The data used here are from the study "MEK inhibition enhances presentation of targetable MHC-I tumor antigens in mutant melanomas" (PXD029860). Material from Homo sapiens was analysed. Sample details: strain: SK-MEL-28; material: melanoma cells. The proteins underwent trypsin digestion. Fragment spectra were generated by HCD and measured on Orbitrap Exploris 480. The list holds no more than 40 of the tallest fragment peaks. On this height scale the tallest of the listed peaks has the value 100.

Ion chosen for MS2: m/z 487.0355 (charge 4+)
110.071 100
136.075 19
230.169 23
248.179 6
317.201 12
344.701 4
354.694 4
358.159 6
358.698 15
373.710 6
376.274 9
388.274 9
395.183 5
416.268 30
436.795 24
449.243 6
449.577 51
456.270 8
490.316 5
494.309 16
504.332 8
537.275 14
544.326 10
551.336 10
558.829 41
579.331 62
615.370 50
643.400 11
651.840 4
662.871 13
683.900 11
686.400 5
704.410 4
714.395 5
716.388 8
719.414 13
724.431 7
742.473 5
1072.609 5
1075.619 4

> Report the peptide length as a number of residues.
Number of residues: 12.

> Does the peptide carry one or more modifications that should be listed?
Yes, this peptide carries a TMT 6/10/11-plex tag on the N-terminus and a TMT 6/10/11-plex tag on K12.

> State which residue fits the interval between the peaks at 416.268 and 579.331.
Measured gap 163.063 versus residue mass 163.063: a match to tyrosine (Y).

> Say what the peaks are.
Imm-H 110.071, b3+ 579.331, y8++ 615.370, y7++ 558.829, b2+ 416.268, y5++ 436.795, tag ion 230.169, Imm-Y 136.075, y6++ 494.309, b4++ 358.698, b7++ 537.275, b1+ 317.201, y3-NH3+ 643.400, y9++ 683.900, a3+ 551.336, a2+ 388.274, y1+ 376.274, y2+ 504.332, y9+++ 456.270, b4+ 716.388, internal LED 358.159, y4-NH3+ 742.473

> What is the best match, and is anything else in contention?
[+229.1629]-SVYHLEDIVRQK[+229.1629] [99%]

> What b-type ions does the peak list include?
b1, b2, b3, b4 and b7.

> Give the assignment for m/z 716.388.
The ion at m/z 716.388 is b4+, corresponding to the first 4 residues (SVYH), charge 1+.

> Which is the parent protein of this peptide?
E3 ubiquitin-protein ligase TRIP12 (TRIP12, Q14669), residues 1748 to 1759.

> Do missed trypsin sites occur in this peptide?
Total missed: 1 (after R10).